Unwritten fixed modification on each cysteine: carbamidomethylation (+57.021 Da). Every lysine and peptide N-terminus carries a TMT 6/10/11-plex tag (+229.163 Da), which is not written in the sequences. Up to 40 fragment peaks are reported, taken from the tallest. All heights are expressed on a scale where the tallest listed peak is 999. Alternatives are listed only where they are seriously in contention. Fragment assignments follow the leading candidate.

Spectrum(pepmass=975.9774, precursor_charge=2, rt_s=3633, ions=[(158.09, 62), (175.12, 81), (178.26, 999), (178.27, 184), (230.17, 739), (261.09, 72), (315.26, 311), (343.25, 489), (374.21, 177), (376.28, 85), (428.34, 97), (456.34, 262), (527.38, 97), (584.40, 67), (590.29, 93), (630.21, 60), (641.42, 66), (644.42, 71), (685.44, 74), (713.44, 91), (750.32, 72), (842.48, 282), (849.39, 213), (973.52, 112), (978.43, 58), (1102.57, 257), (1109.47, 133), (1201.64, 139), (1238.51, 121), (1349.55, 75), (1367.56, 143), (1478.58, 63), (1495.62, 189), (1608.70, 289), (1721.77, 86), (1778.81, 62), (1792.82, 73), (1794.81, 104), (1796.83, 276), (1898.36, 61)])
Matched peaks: 175.12 [y1] | 374.21 [y4] | 590.29 [y6] | 750.32 [y7] | 849.39 [y8] | 978.43 [y9] | 1109.47 [y10] | 1238.51 [y11] | 1367.56 [y12] | 1495.62 [y13] | 1608.70 [y14] | 343.25 [b1] | 456.34 [b2] | 584.40 [b3] | 713.44 [b4] | 842.48 [b5] | 973.52 [b6] | 1102.57 [b7] | 1201.64 [b8] | 158.09 [y1-NH3] | 1349.55 [y12-H2O] | 1478.58 [y13-NH3] | 315.26 [a1] | 428.34 [a2] | 685.44 [a4] | 261.09 [internal EM] | 230.17 [intact tag]
Rank 1: LIQEEMEVCSEAAGR [near certain, 99%]
PTMs: only the fixed ones | Elemental formula: C77[13C]4H136N21[15N]O29S2 | Theoretical neutral mass: 1949.9390 Da | Precursor mass error: +0.7 ppm | Share of listed intensity explained: 68% | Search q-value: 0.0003

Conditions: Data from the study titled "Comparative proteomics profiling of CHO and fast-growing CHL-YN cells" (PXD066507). Source organism: Cricetulus griseus. Conditions of this sample: tmt channels: CHO-K1-IgG cells, CHL-YN-IgG cells, lung tissue (triplicates); fraction: 23. The protease used was trypsin. Spectra were acquired by HCD fragmentation; the instrument was Orbitrap Fusion Lumos.